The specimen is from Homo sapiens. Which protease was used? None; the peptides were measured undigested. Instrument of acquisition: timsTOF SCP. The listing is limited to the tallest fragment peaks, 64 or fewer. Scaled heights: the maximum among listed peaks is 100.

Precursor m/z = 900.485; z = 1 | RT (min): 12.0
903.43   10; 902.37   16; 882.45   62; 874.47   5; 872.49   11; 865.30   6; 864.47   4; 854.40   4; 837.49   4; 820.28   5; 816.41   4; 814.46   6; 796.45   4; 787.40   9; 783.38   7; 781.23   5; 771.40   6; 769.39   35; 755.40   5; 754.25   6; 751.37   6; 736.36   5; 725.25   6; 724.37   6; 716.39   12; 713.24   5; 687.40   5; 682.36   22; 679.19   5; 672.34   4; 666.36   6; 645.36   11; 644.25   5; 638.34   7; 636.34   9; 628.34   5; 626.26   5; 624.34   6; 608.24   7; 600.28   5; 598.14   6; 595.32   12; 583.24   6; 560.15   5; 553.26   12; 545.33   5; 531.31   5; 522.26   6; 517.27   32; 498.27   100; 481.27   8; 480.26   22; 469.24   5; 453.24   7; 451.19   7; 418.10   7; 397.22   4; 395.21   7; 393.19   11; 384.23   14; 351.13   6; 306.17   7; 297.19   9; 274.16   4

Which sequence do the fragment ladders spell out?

The neutral mass of the precursor (m/z 900.485, 1+) is 899.478 Da.

y-ion series, C-terminus onward, starting at 19.018 (water plus a proton):
y 306.17: +287.15 = a gap that may be M + R (this step gives no order)
y 517.27: +211.10 = a gap that may be N + P (this step gives no order)
y 645.36: +128.09 = K
y 716.39: +71.03 = A
The whole peptide (MH+) lies 184.10 above the last y ion, matching a gap that may be P + S (this step gives no order)

Take a proton (1.007) as the start and read the b series from the N-terminus:
b 384.23: +383.22 = a stretch that the mass alone does not identify
b 498.27: +114.04 = N
b 595.32: +97.05 = P
b 682.36: +87.04 = S
b 769.39: +87.03 = S
Gap between the last b ion and the whole peptide (MH+, less water): 113.08 = L/I

So far the sequence reads (184.10 Da)AKNPSSL, with masses in place of the unread parts. L = Leu or Ile.

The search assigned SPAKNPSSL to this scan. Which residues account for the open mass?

Gap 184.10 -> SP (184.085)
The whole peptide comes to 899.471 Da, against 899.478 measured.

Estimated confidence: 0.99
Identified fragments: internal PAK (297.19); y_3 (306.17); b_4 (384.23); b_5-18 (480.26); b_5-18 13C (481.27); b_5 (498.27); y_5 (517.27); b_6 (595.32); y_6-17 (628.34); y_6 (645.36); b_7 (682.36); y_7 (716.39); b_8-18 (751.37); b_8 (769.39); p-18 (882.45)